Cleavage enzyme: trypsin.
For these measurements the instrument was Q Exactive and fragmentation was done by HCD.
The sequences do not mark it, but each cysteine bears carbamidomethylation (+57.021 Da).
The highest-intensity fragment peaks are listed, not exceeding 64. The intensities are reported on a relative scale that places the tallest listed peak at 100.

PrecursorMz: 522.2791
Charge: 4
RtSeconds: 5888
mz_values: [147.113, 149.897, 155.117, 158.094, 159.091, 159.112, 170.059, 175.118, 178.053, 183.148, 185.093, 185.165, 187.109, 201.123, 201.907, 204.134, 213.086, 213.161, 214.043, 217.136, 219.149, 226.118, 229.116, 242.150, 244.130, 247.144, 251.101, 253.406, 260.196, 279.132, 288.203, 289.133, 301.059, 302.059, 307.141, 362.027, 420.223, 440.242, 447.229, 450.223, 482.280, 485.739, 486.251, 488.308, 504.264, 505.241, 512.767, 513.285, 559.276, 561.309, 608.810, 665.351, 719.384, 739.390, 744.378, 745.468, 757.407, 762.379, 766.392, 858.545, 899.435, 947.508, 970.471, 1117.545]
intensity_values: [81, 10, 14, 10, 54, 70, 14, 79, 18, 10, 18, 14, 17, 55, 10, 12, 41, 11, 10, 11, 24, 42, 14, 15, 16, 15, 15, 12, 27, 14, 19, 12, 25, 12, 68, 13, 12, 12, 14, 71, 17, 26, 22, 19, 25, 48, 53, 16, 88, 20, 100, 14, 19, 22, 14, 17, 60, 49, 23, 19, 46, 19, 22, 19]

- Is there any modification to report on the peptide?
  None to report.

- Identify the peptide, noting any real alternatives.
  LDKLESAIVFAHNDLLCK
Est. probability: 0.99

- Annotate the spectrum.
  147.11 is y1; 307.14 is y2; 420.22 is y3; 762.38 is y6; 899.44 is y7; 450.22 is y7++; 970.47 is y8; 485.74 is y8++; 1117.55 is y9; 559.28 is y9++; 608.81 is y10++; 665.35 is y11++; 744.38 is y13++; 229.12 is b2; 757.41 is b7; 289.13 is y2-H2O; 739.39 is b7-H2O; 201.12 is a2; 185.17 is internal IV-CO; 213.16 is internal IV; 219.15 is internal VF-CO; 244.13 is internal DK; 247.14 is internal VF; 486.25 is internal DKLE

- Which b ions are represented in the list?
  b2 and b7.

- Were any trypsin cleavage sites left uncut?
  The missed-cleavage count is 1, with no cut after K3.